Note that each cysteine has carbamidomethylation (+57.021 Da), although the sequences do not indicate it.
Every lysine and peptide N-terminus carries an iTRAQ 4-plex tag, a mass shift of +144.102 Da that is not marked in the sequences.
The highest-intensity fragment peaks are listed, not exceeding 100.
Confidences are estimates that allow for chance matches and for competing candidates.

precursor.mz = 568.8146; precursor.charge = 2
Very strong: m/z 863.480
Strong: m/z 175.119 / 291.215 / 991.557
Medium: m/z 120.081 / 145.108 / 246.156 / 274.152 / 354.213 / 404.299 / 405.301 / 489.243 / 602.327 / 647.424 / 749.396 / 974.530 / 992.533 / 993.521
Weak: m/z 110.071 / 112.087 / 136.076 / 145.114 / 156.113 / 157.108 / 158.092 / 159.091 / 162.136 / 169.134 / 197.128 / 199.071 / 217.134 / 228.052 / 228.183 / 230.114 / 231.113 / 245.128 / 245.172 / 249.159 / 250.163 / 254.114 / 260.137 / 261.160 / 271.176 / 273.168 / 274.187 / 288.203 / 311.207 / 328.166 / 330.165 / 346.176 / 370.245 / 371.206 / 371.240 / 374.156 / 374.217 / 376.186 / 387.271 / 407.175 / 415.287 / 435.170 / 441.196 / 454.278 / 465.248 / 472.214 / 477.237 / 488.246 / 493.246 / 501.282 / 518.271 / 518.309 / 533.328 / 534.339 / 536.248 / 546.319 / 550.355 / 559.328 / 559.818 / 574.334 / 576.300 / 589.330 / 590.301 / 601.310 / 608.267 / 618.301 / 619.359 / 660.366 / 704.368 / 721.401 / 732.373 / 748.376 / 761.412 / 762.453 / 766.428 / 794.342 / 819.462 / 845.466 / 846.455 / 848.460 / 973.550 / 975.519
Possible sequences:
1) EPFTFPVR: 99%
Mods: only the fixed ones | Molecular formula: C52[13C]3H81N12[15N]O13 | Error: -0.1 ppm | Matched intensity: 49% | Cleavages seen: 7 of 7 | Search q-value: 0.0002 | Species: Mus musculus | Residues the ladder does not order: none
Assignments: imm(R-NH3) (112.087); imm(F) (120.081); intact tag (145.108); y1-H2O (157.108); y1-NH3 (158.092); internal PV-CO (169.134); y1 (175.119); internal PV (197.128); internal PF-CO (217.134); internal PF (245.128); a1 (246.156); b1 (274.152); y2 (274.187); internal PFT-H2O (328.166); internal PFT (346.176); y3-NH3 (354.213); b2 (371.206); y3 (371.240); internal PFTF (493.246); y4-NH3 (501.282); b3 (518.271); y4 (518.309); p-H2O^2+ (559.818); internal PFTFP (590.301); b4-H2O (601.310); y5-NH3 (602.327); y5 (619.359); b5-H2O (748.376); y6-NH3 (749.396); y6 (766.428); y7-H2O (845.466); y7-NH3 (846.455); y7 (863.480)

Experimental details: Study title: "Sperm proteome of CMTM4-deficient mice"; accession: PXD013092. Sample from Mus musculus. Sample conditions: material: sperm; itraq mix: Cmtm4 knockout and wild type. Digestion was done with trypsin. Data were collected on Q Exactive.